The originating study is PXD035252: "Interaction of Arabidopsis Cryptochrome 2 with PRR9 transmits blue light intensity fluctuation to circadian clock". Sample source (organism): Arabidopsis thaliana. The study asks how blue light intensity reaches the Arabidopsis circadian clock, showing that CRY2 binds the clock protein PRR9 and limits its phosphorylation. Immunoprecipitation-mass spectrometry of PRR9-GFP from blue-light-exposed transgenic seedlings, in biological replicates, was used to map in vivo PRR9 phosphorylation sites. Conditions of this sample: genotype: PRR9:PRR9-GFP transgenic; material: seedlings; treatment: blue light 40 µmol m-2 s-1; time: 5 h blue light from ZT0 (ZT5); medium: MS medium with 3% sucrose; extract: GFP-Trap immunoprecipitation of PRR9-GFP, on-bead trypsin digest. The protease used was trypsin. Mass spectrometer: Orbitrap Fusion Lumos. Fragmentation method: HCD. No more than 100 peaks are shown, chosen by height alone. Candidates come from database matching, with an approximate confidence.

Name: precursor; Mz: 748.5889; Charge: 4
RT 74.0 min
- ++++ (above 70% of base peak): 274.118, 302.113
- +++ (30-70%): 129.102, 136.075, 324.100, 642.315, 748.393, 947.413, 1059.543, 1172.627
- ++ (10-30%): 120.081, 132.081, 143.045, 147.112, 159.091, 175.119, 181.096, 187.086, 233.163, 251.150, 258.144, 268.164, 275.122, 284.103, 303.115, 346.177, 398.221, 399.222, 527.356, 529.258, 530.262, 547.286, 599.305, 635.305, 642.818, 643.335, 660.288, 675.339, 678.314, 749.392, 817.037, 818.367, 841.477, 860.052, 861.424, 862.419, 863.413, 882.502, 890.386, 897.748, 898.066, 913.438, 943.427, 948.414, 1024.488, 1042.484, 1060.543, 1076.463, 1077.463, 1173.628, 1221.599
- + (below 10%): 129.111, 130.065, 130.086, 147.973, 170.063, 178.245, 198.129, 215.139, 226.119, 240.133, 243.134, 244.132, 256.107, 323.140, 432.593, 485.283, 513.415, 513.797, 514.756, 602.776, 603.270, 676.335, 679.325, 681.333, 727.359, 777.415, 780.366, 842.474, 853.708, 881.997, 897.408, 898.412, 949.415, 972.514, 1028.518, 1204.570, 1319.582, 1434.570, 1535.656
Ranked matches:
- DWLESQGHQYIVTDDKEGPDC(cam)ELEK, 90%
PTMs: carbamidomethylation on C21 | Formula: C128H191N33O48S | Calculated monoisotopic mass: 2990.3240 Da | Share of listed intensity explained: 36% | Bond coverage: 9 of 24 | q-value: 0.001
Assignments:
129.10: y1-H2O
130.09: y1-NH3
136.08: Y immonium
147.11: y1
159.09: W immonium
258.14: y2-H2O
274.12: a2
275.12: a2 iso1
284.10: b2-H2O
302.11: b2
303.12: b2 iso1
602.78: y10^2+
660.29: y11^2+
678.31: y5
890.39: y7
897.41: y23^3+
897.75: y23^3+ iso1
947.41: y8
948.41: y8 iso1
949.42: y8 iso2
1042.48: b18-H2O^2+
1076.46: y9
1077.46: y9 iso1
1204.57: y10
1319.58: y11
1535.66: y13
Probable second peptide in the scan: FITKDEEPEQYWQSVGER (3+, m/z 747.69): y1 175.12, y5 547.29, y6 675.34, y7 861.42, b7 863.41, y8 1024.49